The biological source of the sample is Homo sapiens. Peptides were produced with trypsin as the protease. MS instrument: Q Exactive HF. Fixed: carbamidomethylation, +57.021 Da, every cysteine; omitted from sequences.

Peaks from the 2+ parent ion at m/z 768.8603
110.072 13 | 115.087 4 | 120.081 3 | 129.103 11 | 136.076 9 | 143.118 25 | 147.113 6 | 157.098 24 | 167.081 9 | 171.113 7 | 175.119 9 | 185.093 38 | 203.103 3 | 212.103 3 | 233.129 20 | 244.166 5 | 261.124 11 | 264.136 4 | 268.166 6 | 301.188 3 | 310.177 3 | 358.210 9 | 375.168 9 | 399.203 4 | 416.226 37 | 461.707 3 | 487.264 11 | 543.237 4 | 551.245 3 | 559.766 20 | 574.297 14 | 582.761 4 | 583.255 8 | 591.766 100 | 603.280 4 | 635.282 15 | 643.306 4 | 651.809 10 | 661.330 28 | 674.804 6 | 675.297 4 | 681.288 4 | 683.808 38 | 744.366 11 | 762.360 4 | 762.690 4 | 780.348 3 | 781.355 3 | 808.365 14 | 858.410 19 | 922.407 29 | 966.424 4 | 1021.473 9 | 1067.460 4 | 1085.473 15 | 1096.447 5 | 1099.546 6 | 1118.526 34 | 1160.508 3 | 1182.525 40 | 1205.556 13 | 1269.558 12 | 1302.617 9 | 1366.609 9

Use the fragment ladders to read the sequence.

Precursor m/z 768.8603 at 2+ works out to 1535.706 Da neutral mass.

y ladder (C-terminus first), start = water + proton (19.018):
y1 175.119: +156.101 = R
y 416.226: +241.107 = an open gap
y 487.264: +71.038 = A
y 574.297: +87.033 = S
y 661.330: +87.033 = S
y 808.365: +147.035 = M(+15.99)
y 922.407: +114.042 = N
y 1085.473: +163.066 = Y
y 1182.525: +97.052 = P
y 1269.558: +87.033 = S
y 1366.609: +97.051 = P
Interval from the last y ion to the full peptide (MH+): 170.10 = a mass that would fit A + V, or G + L/I

b ions in order from the N-terminus, measured from a proton (1.007):
b2 171.113: +170.106 = a mass that would fit A + V, or G + L/I
b3 268.166: +97.053 = P

These singly charged ions give only part of the sequence: [gap 170.106]PSPYNM[Oxidation]SSA[gap 241.107]R.

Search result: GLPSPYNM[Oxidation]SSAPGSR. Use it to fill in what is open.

GL weighs 170.106, for the gap of 170.106.
PGS weighs 241.106, for the gap of 241.107.
Whole peptide: calculated 1535.704 Da, measured 1535.706.

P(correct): 99%
Peaks accounted for: 175.119: y1, 416.226: y4, 487.264: y5, 574.297: y6, 661.330: y7, 808.365: y8, 922.407: y9, 461.707: y9++, 1085.473: y10, 543.237: y10++, 1182.525: y11, 591.766: y11++, 1269.558: y12, 635.282: y12++, 1366.609: y13, 683.808: y13++, 171.113: b2, 268.166: b3, 399.203: y4-NH3, 744.366: y8-CH4SO, 858.410: y9-CH4SO, 1021.473: y10-CH4SO, 1067.460: y10-H2O, 1118.526: y11-CH4SO, 559.766: y11-CH4SO++, 582.761: y11-H2O++, 583.255: y11-NH3++, 1205.556: y12-CH4SO, 603.280: y12-CH4SO++, 1302.617: y13-CH4SO, 651.809: y13-CH4SO++, 674.804: y13-H2O++, 675.297: y13-NH3++, 143.118: a2, 157.098: PS-CO internal, 167.081: PS-H2O internal, 185.093: PS internal, 233.129: PY-CO internal, 261.124: PY internal, 375.168: PYN internal, 136.076: immonium Y